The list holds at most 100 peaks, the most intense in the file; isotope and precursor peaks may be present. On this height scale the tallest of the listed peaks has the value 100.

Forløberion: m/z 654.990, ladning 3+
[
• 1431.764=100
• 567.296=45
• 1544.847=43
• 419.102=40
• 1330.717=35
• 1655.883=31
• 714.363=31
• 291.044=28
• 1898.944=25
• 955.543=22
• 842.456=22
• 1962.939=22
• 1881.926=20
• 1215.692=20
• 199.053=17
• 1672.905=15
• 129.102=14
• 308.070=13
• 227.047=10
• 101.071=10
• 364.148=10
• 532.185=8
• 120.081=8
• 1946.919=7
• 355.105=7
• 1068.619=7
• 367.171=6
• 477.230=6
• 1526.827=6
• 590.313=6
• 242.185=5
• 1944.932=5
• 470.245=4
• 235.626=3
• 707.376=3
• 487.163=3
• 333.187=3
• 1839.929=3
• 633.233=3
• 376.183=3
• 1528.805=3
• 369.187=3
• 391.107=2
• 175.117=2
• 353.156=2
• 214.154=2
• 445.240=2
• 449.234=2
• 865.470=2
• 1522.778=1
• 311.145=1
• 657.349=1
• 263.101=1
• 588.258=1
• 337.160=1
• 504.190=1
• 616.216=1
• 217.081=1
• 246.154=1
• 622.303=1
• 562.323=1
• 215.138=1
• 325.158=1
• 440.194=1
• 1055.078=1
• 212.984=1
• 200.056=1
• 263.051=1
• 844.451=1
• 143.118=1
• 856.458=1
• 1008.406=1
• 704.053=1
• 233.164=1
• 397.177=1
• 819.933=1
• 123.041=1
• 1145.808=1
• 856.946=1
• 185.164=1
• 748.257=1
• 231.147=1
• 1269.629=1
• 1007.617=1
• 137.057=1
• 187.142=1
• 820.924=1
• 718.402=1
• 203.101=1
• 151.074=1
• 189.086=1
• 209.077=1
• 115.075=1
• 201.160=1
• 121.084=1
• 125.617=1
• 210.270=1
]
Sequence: C(pyrocam)M(ox)QLTDFILKFPHSAR 0.90
Modified residues: cyclised carbamidomethylation on C1 and oxidation on M2 | Order not shown by the fragments: C1-M2
Identified fragments: y12 (1431.76) | y5 (567.30) | y13 (1544.85) | b3 (419.10) | y11 (1330.72) | y14-NH3 (1655.88) | y6 (714.36) | b2 (291.04) | y8 (955.54) | y7 (842.46) | prec (1962.94) | y10 (1215.69) | y14 (1672.91) | b2-CH4SO (227.05) | Q immonium (101.07) | internal-TDF (364.15) | b4 (532.19) | F immonium (120.08) | b3-CH4SO (355.11) | y9 (1068.62) | internal-LTDF (477.23) | y13-H2O (1526.83) | internal-LK (242.19) | y4 (470.25) | y4²⁺ (235.63) | y12-H2O²⁺ (707.38) | y3 (333.19) | b5 (633.23) | internal-DFI (376.18) | a3 (391.11) | y1 (175.12) | y11-NH3²⁺ (657.35) | internal-DF (263.10) | a4 (504.19) | internal-TD (217.08) | y2 (246.15) | internal-LT (215.14) | a2 (263.05) | b8 (1008.41) | b6 (748.26) | internal-LT-CO (187.14) | internal-TD-CO (189.09) | F immonium+i (121.08)

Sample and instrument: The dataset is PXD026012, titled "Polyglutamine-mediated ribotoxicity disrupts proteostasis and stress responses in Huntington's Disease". Species listed for the study: Homo sapiens and Mus musculus. Experimental condition: method: HCD, Orbitrap MS/MS peak list (MaxQuant). Proteins were proteolysed with trypsin. These are deconvoluted peaks, so an ion of higher charge, the precursor included, can appear at its 1+ m/z.